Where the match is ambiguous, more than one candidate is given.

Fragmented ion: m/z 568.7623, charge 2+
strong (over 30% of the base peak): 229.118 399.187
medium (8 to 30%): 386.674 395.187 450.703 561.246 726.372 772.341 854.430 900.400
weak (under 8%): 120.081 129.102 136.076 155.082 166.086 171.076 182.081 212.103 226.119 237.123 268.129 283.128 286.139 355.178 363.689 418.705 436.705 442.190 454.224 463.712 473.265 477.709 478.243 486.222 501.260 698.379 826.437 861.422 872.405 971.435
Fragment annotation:
ion	m/z
y1	166.086
y2	237.123
y7	861.422
b4	561.246
b6	772.341
b6^2+	386.674
b7	900.400
b7^2+	450.703
b8	971.435
b8^2+	486.222
b2-64	212.103
b7-17^2+	442.190
b8-17^2+	477.709
a7	872.405
Imm-F	120.081
Call: M(ox)QREPNQAF
Probability: 99%
Mods: oxidation on M1
Molecular formula: C47H73N15O16S
Theoretical neutral mass: 1135.5080 Da
Precursor mass error: +1.8 ppm
Share of listed intensity explained: 31%
Bond coverage: 5 of 8
Measured neutral mass: 1135.510 Da

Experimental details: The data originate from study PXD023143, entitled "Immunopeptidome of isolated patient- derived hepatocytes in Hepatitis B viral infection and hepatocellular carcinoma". Source species: Homo sapiens. Protease digestion: not performed. Instrument: Orbitrap Fusion Lumos (fragmentation by HCD).